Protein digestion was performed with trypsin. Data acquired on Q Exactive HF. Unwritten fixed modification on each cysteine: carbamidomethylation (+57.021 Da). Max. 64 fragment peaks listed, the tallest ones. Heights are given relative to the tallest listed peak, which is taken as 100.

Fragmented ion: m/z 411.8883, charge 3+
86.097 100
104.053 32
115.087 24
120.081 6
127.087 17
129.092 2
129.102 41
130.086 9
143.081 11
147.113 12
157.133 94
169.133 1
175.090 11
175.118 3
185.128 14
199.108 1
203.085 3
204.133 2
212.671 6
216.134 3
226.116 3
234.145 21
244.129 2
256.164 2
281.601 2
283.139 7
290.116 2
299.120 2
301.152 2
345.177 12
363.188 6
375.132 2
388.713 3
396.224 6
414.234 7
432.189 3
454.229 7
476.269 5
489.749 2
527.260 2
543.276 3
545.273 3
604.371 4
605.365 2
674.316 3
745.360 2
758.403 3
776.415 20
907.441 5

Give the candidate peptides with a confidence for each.
AIAAMGDKIESK
Confidence in the match: almost certain

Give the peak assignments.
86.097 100 Imm-L/I
104.053 32 Imm-M
115.087 24 AA-CO internal
120.081 6 n/a
127.087 17 n/a
129.092 2 n/a
129.102 41 y1-H2O+
130.086 9 y1-NH3+
143.081 11 AA internal
147.113 12 y1+
157.133 94 a2+
169.133 1 n/a
175.090 11 AM-CO internal
175.118 3 n/a
185.128 14 b2+
199.108 1 n/a
203.085 3 AM internal
204.133 2 n/a
212.671 6 n/a
216.134 3 y2-H2O+
226.116 3 n/a
234.145 21 y2+
244.129 2 DK internal
256.164 2 b3+
281.601 2 n/a
283.139 7 n/a
290.116 2 n/a
299.120 2 n/a
301.152 2 GDK internal
345.177 12 y3-H2O+
363.188 6 y3+
375.132 2 AMGD internal
388.713 3 y7++
396.224 6 n/a
414.234 7 GDKI internal
432.189 3 MGDK internal
454.229 7 y8++
476.269 5 y4+
489.749 2 y9++
527.260 2 n/a
543.276 3 n/a
545.273 3 n/a
604.371 4 y5+
605.365 2 n/a
674.316 3 n/a
745.360 2 n/a
758.403 3 y7-H2O+
776.415 20 y7+
907.441 5 y8+